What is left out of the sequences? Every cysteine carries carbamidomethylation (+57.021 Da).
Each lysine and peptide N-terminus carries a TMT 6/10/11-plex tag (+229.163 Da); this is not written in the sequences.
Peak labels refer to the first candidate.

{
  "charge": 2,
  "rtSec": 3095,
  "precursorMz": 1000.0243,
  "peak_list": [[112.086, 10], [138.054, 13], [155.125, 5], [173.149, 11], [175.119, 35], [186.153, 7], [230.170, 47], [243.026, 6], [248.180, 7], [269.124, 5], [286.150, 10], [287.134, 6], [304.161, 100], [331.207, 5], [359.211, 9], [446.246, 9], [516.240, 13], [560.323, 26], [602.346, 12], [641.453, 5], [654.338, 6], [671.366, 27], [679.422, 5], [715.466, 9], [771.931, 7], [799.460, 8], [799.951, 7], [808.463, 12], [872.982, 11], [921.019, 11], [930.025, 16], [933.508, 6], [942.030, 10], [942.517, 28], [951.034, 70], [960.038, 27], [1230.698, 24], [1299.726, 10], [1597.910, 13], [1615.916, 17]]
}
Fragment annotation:
m/z 175.119: y1 +R
m/z 304.161: y2 +E
m/z 516.240: y4 +PD
m/z 1230.698: y8
m/z 359.211: b1 +E
m/z 446.246: b2 +S
m/z 602.346: b3 +R
m/z 286.150: y2-H2O
m/z 287.134: y2-NH3
m/z 1299.726: y9-H3PO4
m/z 771.931: y11-H3PO4 2+
m/z 671.366: b4-H3PO4
m/z 1597.910: b10-H3PO4
m/z 799.460: b10-H3PO4 2+
m/z 951.034: precursor-H3PO4 2+
m/z 715.466: int. PFLK
m/z 112.086: imm. R-NH3
m/z 230.170: cleaved tag
Possible identities:
#1 ESRS[Phospho]PFLKPDER (99%)
Elemental formula: C79[13C]8H142N21[15N]2O28P
Monoisotopic mass: 1998.0341 Da
Mass error: -0.0 ppm
Cleavages seen: 7 of 11
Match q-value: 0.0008
Source protein: Splicing factor, arginine/serine-rich 19 (SCAF1, Q9H7N4)
Protein positions: 871-882
Protein's organism: Homo sapiens
Observed mass: 1998.034 Da
Order not fixed by the main ion series: P5-K8, P9-D10

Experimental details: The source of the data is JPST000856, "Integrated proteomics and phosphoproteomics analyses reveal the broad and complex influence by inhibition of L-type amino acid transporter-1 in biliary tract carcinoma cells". Sample from Homo sapiens. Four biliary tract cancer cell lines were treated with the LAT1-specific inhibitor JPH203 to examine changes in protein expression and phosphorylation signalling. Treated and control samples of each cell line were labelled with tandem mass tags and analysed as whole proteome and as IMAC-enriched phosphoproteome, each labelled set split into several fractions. Sample details: strain: HuCCT1; material: biliary tract cancer cells; extract: IMAC phosphopeptide enrichment. Protein cleavage by trypsin. Data acquired on Q Exactive.